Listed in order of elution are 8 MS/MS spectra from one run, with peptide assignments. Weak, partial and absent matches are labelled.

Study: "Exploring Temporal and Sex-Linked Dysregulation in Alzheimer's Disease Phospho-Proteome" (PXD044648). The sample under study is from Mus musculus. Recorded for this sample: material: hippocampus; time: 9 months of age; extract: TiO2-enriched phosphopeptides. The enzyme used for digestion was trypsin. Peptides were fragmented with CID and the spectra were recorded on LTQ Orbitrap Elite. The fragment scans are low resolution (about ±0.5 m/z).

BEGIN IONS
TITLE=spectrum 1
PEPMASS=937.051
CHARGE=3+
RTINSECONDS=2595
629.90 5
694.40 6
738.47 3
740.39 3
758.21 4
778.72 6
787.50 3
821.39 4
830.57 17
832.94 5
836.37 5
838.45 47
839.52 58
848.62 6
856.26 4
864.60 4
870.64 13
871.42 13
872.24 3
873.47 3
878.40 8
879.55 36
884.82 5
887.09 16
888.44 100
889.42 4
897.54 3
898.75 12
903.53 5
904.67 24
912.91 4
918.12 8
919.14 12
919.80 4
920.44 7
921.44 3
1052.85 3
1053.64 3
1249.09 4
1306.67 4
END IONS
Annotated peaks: 629.90 (y11^2), 1052.85 (y19^2), 1249.09 (y23^2), 838.45 (y24-98^3), 920.44 (b10-98), 904.67 (precursor-98^3), 921.44 (b10-98+i)
First choice: VVNGPAS[+79.9663]PSESTSEEPGSQPEHS[+79.9663]PSR
Certainty: 50%
Other possibilities: VVNGPAS[+79.9663]PSESTSEEPGSQPEHSPS[+79.9663]R, probability 10%; VVNGPASPSES[+79.9663]TSEEPGSQPEHS[+79.9663]PSR, probability 5%; anything else, probability 35%
These differ only in where the modification sits.

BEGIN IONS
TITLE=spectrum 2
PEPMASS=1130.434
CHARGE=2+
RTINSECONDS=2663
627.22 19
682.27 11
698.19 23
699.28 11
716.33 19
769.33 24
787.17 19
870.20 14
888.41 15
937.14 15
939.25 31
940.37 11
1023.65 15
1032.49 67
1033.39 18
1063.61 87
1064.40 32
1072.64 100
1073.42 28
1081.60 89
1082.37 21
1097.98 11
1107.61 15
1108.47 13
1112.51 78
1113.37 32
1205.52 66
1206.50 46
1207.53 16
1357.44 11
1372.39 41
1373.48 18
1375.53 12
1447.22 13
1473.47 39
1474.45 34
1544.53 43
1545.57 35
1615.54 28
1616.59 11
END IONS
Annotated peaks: 682.27 (y6), 1205.52 (y11), 1372.39 (y12 +S[+79.9663]), 1473.47 (y13 +T), 1544.53 (y14 +A), 1615.54 (y15 +A), 937.14 (y18^2 +EGA), 716.33 (b7), 787.17 (b8 +A), 888.41 (b9 +T), 1375.53 (y13-98), 627.22 (b6-18), 698.19 (b7-18), 769.33 (b8-18), 870.20 (b9-18), 1081.60 (precursor-98^2), 699.28 (b7-18+i), 1206.50 (y11+i), 1373.48 (y12+i), 1474.45 (y13+i), 1545.57 (y14+i), 1616.59 (y15+i)
First choice: EEEEGAAATS[+79.9663]PPAEEAAS[+79.9663]PEK
Certainty: 90%
Intensity explained: 51%
Backbone bonds with an ion: 7 of 20
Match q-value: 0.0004

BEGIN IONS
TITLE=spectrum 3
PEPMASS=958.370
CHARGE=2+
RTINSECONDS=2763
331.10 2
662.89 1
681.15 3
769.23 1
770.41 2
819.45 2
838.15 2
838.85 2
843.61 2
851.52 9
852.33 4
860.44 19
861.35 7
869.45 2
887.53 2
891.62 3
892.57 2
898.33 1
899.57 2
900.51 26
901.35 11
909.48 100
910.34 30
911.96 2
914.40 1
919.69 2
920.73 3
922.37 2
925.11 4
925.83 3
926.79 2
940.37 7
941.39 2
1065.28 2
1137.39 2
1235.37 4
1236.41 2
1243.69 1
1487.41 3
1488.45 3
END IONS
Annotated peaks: 331.10 (y3 +PSK), 898.33 (y7), 1235.37 (y10 +GLS[+79.9663]), 900.51 (y15^2), 681.15 (b6), 1137.39 (y10-98), 1487.41 (b13-98), 851.52 (b8 or y15-98^2), 909.48 (precursor-98^2), 1236.41 (y10+i), 1488.45 (b13-98+i)
First choice: DYSEADGLS[+79.9663]ERTT[+79.9663]PSK
Certainty: 60%
Other possibilities: DYSEADGLS[+79.9663]ERT[+79.9663]TPSK, probability 10%; DYS[+79.9663]EADGLSERTT[+79.9663]PSK, probability 5%; DYSEADGLS[+79.9663]ERTTPS[+79.9663]K, probability 5%; anything else, probability 20%
These differ only in where the modification sits.

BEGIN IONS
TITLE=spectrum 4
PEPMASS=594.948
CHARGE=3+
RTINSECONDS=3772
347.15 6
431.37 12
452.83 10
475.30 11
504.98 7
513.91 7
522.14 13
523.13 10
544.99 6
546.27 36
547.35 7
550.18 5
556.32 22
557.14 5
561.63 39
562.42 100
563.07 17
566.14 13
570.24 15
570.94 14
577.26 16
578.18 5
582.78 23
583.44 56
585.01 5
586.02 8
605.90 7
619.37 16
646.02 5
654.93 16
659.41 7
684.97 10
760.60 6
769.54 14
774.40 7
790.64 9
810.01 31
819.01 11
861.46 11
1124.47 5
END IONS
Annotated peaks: 347.15 (y3 +TVK), 475.30 (y4 +Q), 546.27 (y5 +A), 659.41 (y6 +L), 774.40 (y7 +D), 861.46 (y8 +S), 431.37 (y8^2), 684.97 (y13^2), 1124.47 (b12), 563.07 (b12^2), 619.37 (b13^2 +L), 654.93 (b14^2 +A), 769.54 (b16^2 +QT), 819.01 (b17^2 +V), 452.83 (b10-18^2), 513.91 (b12-98^2), 570.24 (b13-98^2), 605.90 (b14-98^2), 646.02 (b14-18^2), 760.60 (b16-18^2), 810.01 (b17-18^2), 562.42 (precursor-98^3), 547.35 (y5+i)
First choice: GQGTAS[+79.9663]PGSVSDLAQTVK
Certainty: 80%
Other possibilities: GQGTASPGS[+79.9663]VSDLAQTVK, probability 5%; anything else, probability 15%
These differ only in where the modification sits.

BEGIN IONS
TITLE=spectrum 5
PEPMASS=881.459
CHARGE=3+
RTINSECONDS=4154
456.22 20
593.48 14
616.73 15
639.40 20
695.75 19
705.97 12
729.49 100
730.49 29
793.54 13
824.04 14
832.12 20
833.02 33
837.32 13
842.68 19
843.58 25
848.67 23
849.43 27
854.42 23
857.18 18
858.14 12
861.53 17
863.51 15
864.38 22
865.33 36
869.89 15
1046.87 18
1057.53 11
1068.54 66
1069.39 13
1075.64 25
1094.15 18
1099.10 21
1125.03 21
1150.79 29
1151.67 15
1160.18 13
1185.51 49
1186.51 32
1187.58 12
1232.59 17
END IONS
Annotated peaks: 456.22 (y4), 1232.59 (y11), 616.73 (y11^2), 729.49 (y13^2 +PQ), 793.54 (y14^2 +Q), 1075.64 (y20^2), 861.53 (b8), 1057.53 (b10 +PV), 1185.51 (b11 +Q), 593.48 (b11^2), 705.97 (b13^2 +PQ), 1094.15 (b20^2), 1150.79 (b21^2 +L), 639.40 (y6-17), 863.51 (y8-18), 864.38 (y8-17), 842.68 (y16-98^2 or y15^2), 1186.51 (b11+i)
First choice: LLEHAEPAPVQPQPSS[+79.9663]PQTVLPVK
Certainty: 70%
Other possibilities: LLEHAEPAPVQPQPS[+79.9663]SPQTVLPVK, probability 10%; LLEHAEPAPVQPQPSSPQT[+79.9663]VLPVK, probability 5%
These differ only in where the modification sits.

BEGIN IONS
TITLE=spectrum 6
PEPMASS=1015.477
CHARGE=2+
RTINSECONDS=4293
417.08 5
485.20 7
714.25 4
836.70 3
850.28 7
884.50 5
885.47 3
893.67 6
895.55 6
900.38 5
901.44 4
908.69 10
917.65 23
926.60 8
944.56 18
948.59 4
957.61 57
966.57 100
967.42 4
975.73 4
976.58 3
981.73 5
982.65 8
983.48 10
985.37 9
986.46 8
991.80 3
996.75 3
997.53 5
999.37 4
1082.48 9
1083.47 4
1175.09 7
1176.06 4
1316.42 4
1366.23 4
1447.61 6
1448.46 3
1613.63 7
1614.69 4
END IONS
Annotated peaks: 485.20 (y5), 850.28 (y8 +PTS[+79.9663]), 1316.42 (y12), 1613.63 (y15 +PSI), 417.08 (b3 +MER), 714.25 (b6 +PSI), 900.38 (b8 +SV), 999.37 (y9-18), 1082.48 (b10-98), 1447.61 (b13-98), 985.37 (a9), 966.57 (precursor-98^2), 1083.47 (b10-98+i), 1448.46 (b13-98+i)
First choice: MERPSISVIS[+79.9663]PTS[+79.9663]PGALK
Certainty: 80%
Other possibilities: MERPSISVIS[+79.9663]PT[+79.9663]SPGALK, probability 5%; anything else, probability 15%
These differ only in where the modification sits.

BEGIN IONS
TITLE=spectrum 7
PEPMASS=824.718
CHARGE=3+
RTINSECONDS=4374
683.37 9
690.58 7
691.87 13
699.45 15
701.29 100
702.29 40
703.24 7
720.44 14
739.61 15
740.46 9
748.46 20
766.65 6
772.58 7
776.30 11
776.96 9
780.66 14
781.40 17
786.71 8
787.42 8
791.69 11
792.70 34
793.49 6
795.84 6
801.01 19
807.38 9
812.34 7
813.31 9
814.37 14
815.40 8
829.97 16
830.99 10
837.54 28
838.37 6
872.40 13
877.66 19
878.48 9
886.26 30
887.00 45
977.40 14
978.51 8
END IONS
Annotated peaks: 701.29 (y6), 814.37 (y7 +I), 977.40 (y8 +Y), 787.42 (b7), 691.87 (b12^2), 748.46 (b13^2 +I), 829.97 (b14^2 +Y), 699.45 (b13-98^2), 837.54 (b15-98^2), 886.26 (b15^2 or b16-98^2), 702.29 (y6+i), 815.40 (y7+i), 978.51 (y8+i)
First choice: QNSATERADS[+79.9663]IEIYIPEAQTR
Certainty: 50%
Other possibilities: QNS[+79.9663]ATERADSIEIYIPEAQTR, probability 30%; QNSAT[+79.9663]ERADSIEIYIPEAQTR, probability 10%
These differ only in where the modification sits.

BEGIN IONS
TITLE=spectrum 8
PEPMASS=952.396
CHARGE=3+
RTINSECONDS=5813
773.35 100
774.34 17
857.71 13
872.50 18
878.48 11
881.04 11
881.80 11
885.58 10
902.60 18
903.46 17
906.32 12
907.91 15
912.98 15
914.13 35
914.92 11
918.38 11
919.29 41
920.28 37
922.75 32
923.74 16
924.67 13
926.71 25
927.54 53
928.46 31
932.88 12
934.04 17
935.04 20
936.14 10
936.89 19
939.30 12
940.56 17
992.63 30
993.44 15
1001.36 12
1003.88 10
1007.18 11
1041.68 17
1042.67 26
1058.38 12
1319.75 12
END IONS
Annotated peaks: 773.35 (y7), 872.50 (y8 +V), 1001.36 (y9 +E), 1058.38 (b9), 992.63 (b16^2), 774.34 (y7+i)
First choice: GLPS[+79.9663]NNS[+79.9663]LDFLDEEYEVPDLDGTR
Certainty: 45%
Other possibilities: GLPSNNS[+79.9663]LDFLDEEY[+79.9663]EVPDLDGTR, probability 5%; GLPS[+79.9663]NNSLDFLDEEY[+79.9663]EVPDLDGTR, probability 5%; anything else, probability 45%
These differ only in where the modification sits.